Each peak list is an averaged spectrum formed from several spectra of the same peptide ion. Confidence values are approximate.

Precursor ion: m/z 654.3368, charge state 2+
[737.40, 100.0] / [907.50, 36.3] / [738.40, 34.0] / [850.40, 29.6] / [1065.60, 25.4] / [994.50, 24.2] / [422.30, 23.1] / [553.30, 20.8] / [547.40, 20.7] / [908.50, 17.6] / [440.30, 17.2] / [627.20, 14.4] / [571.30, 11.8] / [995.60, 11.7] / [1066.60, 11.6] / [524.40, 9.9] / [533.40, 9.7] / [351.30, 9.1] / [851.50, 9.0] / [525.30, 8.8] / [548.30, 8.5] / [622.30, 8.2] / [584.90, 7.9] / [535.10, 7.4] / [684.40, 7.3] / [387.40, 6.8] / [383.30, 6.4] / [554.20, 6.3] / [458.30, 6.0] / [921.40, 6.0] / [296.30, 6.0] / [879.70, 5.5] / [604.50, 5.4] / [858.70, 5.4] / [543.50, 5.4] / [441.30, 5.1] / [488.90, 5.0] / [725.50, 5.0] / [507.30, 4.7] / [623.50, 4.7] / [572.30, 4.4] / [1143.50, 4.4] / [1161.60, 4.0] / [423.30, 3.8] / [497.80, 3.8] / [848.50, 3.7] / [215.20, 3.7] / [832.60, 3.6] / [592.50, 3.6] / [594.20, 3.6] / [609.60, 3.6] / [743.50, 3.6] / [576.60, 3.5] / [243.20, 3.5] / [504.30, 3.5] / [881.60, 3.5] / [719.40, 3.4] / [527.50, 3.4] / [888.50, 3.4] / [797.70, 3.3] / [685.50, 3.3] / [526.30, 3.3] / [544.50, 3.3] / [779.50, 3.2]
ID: ELASGLSCPVGFK - firm, 99%
Elemental formula: C58H94N14O18S
Intensity explained: 71%
Bonds covered: 7 of 12
Order taken from the database: E1-L2, S7-C8, P9-V10, G11-K13
Peak labels:
[737.40, 100.0] = y7 / [907.50, 36.3] = y9 / [738.40, 34.0] = y7 isotope / [850.40, 29.6] = y8 / [1065.60, 25.4] = y11 / [994.50, 24.2] = y10 / [422.30, 23.1] = unknown / [553.30, 20.8] = b6-H2O / [547.40, 20.7] = y5 / [908.50, 17.6] = y9 isotope / [440.30, 17.2] = b5-H2O / [627.20, 14.4] = unknown / [571.30, 11.8] = b6 / [995.60, 11.7] = y10 isotope / [1066.60, 11.6] = y11 isotope / [524.40, 9.9] = y11-H2O^2+ / [533.40, 9.7] = y11^2+ / [351.30, 9.1] = y3 / [851.50, 9.0] = y8 isotope / [525.30, 8.8] = unknown / [548.30, 8.5] = y5 isotope / [622.30, 8.2] = unknown / [584.90, 7.9] = unknown / [535.10, 7.4] = unknown / [684.40, 7.3] = unknown / [387.40, 6.8] = unknown / [383.30, 6.4] = b4-H2O / [554.20, 6.3] = b6-H2O isotope / [458.30, 6.0] = b5 / [921.40, 6.0] = unknown / [296.30, 6.0] = b3-H2O / [879.70, 5.5] = unknown / [604.50, 5.4] = unknown / [858.70, 5.4] = unknown / [543.50, 5.4] = unknown / [441.30, 5.1] = b5-H2O isotope / [488.90, 5.0] = unknown / [725.50, 5.0] = unknown / [507.30, 4.7] = unknown / [623.50, 4.7] = unknown / [572.30, 4.4] = b6 isotope / [1143.50, 4.4] = b12-H2O / [1161.60, 4.0] = unknown / [423.30, 3.8] = unknown / [497.80, 3.8] = y10^2+ / [848.50, 3.7] = unknown / [215.20, 3.7] = a2 / [832.60, 3.6] = unknown / [592.50, 3.6] = unknown / [594.20, 3.6] = unknown / [609.60, 3.6] = unknown / [743.50, 3.6] = b8-H2O / [576.60, 3.5] = unknown / [243.20, 3.5] = b2 / [504.30, 3.5] = unknown / [881.60, 3.5] = unknown / [719.40, 3.4] = y7-H2O / [527.50, 3.4] = unknown / [888.50, 3.4] = unknown / [797.70, 3.3] = unknown / [685.50, 3.3] = unknown / [526.30, 3.3] = unknown / [544.50, 3.3] = unknown / [779.50, 3.2] = unknown

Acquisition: The origin of the sample is Escherichia coli. Ion dissociation was performed by CID. Fragment tolerance: 0.5 m/z.